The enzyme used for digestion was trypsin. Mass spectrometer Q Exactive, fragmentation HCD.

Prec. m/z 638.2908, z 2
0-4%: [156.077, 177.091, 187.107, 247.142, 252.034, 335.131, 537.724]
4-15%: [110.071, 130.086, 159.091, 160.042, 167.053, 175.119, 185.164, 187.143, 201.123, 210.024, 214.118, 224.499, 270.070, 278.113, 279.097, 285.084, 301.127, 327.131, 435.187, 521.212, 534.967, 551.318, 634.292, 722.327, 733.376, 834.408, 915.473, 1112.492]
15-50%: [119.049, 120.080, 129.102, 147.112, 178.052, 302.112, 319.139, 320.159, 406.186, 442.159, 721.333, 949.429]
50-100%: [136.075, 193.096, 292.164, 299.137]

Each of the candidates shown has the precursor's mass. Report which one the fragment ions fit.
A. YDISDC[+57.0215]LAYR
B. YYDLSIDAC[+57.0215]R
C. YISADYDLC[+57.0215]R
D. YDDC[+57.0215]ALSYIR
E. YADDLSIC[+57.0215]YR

B, i.e. YYDLSIDAC[+57.0215]R.

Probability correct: 90%
Fragment matches: Imm-Y at 136.075 | y1 at 175.119 | internal LS at 201.123 | internal YD at 279.097 | a2 at 299.137 | b2 at 327.131 | y3 at 406.186 | b3 at 442.159 | y4 at 521.212 | y5 at 634.292 | y6 at 721.333 | y7 at 834.408 | y8 at 949.429 | y9 at 1112.492